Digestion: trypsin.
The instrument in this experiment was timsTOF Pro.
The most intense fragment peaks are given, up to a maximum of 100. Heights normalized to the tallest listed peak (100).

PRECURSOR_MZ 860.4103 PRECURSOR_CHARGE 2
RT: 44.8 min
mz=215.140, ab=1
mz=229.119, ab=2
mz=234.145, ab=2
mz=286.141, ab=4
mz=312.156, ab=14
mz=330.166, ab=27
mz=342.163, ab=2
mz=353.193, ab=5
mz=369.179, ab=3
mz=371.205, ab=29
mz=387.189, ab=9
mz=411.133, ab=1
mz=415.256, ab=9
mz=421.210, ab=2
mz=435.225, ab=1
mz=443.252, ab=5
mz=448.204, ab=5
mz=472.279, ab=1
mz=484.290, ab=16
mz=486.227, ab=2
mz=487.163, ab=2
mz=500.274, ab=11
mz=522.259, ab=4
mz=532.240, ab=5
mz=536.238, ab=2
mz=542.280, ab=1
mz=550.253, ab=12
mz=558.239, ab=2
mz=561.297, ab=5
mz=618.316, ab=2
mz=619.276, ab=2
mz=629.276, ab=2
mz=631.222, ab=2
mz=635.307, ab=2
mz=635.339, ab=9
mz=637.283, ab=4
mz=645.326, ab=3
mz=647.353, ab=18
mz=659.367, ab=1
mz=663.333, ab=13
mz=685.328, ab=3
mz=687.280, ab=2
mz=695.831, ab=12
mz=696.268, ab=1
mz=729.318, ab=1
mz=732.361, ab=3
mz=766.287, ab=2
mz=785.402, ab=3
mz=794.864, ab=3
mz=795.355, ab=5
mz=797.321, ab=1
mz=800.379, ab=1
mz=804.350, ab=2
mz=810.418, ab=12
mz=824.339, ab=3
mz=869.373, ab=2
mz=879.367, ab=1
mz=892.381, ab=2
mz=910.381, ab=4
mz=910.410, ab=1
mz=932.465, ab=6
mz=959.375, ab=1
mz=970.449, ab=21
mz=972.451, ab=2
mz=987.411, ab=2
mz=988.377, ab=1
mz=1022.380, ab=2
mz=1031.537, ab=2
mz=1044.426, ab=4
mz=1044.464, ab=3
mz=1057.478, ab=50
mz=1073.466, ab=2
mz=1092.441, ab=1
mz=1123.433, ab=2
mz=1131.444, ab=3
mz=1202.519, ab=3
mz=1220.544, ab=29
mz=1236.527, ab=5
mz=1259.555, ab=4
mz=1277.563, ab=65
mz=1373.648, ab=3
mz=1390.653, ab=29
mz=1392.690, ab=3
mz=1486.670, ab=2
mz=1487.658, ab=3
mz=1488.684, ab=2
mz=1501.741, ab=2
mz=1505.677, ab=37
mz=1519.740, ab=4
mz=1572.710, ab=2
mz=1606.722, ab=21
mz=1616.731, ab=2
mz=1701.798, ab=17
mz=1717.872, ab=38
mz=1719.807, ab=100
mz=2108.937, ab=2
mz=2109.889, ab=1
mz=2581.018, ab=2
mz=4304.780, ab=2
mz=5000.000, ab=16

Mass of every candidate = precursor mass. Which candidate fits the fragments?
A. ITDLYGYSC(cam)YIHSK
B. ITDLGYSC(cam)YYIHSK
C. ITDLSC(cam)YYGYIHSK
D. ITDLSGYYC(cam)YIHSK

B, ITDLGYSC(cam)YYIHSK. Matched ions (b and y): 17 for A, 22 for B, 15 for C and 16 for D.

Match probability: 0.99
Explained peaks: prec at 1719.807, y10 at 1277.563, y8 at 1057.478, y12 at 1505.677, y9 at 1220.544, y3 at 371.205, y11 at 1390.653, b3 at 330.166, y7 at 970.449, y13 at 1606.722, y5 at 647.353, y4 at 484.290, b3-H2O at 312.156, b6 at 663.333, y11²⁺ at 695.831, y6 at 810.418, b5 at 500.274, int(TDLG) at 387.189, a4 at 415.256, a6 at 635.339, y3-H2O at 353.193, b4 at 443.252, y13-NH3²⁺ at 795.355, b10 at 1236.527, y10-H2O at 1259.555, int(DLG) at 286.141, y12-H2O at 1487.658, b7-H2O at 732.361, b6-H2O at 645.326, y13-H2O²⁺ at 794.864, b8-H2O at 892.381, b12 at 1486.670, int(LGYS) at 421.210, int(C(cam)YY) at 487.163, y2 at 234.145, int(DL) at 229.119, b9 at 1073.466, int(YSC(cam)) at 411.133, a5 at 472.279, b8 at 910.410, b2 at 215.140